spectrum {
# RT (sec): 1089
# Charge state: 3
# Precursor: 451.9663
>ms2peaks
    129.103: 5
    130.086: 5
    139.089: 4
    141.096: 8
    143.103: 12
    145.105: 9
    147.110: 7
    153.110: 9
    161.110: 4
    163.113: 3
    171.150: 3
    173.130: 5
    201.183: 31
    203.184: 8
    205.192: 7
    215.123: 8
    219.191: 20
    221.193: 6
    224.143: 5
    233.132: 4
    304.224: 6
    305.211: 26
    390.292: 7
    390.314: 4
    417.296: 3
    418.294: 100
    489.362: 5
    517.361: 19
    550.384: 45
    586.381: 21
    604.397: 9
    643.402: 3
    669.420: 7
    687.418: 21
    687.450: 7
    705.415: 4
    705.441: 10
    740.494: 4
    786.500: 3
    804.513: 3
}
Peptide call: [+304.2054]-LVSTVVK[+304.2054] 80%; [+304.2054]-IVSTVVK[+304.2054] 20%
What each peak is (first sequence):
305.211 cleaved tag
418.294 b1
489.362 a2
517.361 b2
550.384 y2
586.381 b3-H2O
604.397 b3
705.441 b4
786.500 b5-H2O
804.513 b5

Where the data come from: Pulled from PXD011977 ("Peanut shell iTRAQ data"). The specimen is from Arachis hypogaea. Sample conditions: run type: fraction series; material: shell; extract: high-pH reversed-phase peptide fraction; itraq channels: mixed treatment conditions. The proteins underwent trypsin digestion. Data acquired on TripleTOF 5600.